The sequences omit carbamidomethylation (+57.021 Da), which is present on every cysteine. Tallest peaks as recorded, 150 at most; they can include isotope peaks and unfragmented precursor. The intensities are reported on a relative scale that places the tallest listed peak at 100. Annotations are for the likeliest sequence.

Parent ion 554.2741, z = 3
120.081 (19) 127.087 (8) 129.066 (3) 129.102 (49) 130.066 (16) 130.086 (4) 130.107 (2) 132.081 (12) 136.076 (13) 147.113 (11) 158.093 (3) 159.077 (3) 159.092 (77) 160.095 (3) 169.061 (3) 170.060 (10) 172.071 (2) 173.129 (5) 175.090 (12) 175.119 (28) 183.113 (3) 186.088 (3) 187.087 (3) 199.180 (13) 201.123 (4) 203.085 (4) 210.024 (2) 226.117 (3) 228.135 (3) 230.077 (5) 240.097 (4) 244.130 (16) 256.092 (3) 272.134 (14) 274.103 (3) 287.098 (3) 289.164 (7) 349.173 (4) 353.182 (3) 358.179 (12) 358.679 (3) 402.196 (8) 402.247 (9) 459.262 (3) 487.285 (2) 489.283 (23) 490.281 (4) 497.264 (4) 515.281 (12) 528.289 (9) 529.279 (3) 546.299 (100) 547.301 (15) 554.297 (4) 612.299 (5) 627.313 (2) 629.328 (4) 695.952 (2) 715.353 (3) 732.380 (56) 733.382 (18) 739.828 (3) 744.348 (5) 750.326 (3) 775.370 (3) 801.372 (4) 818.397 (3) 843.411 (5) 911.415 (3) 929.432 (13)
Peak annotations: y1 175.119, y2 289.164, y3 402.247, y4 489.283, y5 546.299, y6 732.380, b2 244.130, b4 402.196, b5 515.281, b6 629.328, b7 744.348, b8 801.372, b9 929.432, y1-NH3 158.093, y2-NH3 272.134, y5-H2O 528.289, y5-NH3 529.279, y6-NH3 715.353, y6-NH3++ 358.179, y7-NH3 843.411, b2-H2O 226.117, b5-H2O 497.264, b6-NH3 612.299, b9-H2O 911.415, a5 487.285, internal SA 159.077, internal SI-CO 173.129, internal SI-H2O 183.113, internal GQ 186.088, internal SI 201.123, internal LN 228.135, internal ND 230.077, internal DSA-H2O 256.092, internal DSA 274.103, internal NDG 287.098, Imm-W 159.092, Imm-W isotope 160.095, y6-NH3++ isotope 358.679, y5 isotope 547.301, y6 isotope 733.382
Peptide matches:
  KDSALNDGQWGSINR, confident, 99%
Modifications: none; Calculated mass: 1659.7965 Da; Explained intensity: 69%; Bonds covered: 12 of 14; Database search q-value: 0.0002; Organism: Dreissena polymorpha; Observed mass: 1659.800 Da; Residues whose order the peaks leave open: K1-D2, S3-A4

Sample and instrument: The origin of the sample is Dreissena polymorpha. enzyme=trypsin. Spectrometer: Q Exactive HF.